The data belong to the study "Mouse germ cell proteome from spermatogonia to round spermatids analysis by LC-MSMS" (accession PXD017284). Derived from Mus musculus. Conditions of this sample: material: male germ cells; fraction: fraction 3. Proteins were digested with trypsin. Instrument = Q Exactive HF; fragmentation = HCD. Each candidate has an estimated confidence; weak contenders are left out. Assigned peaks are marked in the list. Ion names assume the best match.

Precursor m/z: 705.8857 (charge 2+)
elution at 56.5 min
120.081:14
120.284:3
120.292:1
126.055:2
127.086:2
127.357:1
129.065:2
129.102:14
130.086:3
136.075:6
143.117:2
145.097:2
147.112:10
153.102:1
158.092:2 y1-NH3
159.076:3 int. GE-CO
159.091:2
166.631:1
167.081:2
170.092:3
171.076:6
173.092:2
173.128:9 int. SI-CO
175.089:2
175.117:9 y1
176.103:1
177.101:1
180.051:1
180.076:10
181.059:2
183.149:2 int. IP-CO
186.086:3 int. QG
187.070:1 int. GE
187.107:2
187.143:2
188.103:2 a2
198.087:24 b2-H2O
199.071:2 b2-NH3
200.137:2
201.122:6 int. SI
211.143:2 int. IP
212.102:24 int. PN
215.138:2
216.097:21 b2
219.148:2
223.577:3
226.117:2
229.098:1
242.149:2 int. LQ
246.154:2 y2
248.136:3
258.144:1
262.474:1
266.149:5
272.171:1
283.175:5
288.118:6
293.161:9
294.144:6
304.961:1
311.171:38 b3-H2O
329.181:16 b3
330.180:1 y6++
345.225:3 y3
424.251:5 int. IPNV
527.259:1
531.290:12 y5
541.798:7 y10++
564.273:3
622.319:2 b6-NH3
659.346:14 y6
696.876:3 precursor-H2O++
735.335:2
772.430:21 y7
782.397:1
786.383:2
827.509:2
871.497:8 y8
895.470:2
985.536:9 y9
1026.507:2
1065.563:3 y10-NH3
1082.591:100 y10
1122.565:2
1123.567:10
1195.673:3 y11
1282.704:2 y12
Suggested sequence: QSIPNVLQGEVAR (confidence 0.99)
Mods: none; Elemental formula: C60H103N19O20; Calculated mass: 1409.7627 Da; Error: -4.1 ppm; Share of listed intensity explained: 66%; Bond coverage: 11 of 12; Organism: Mus musculus; Residues the ladder does not order: G9-E10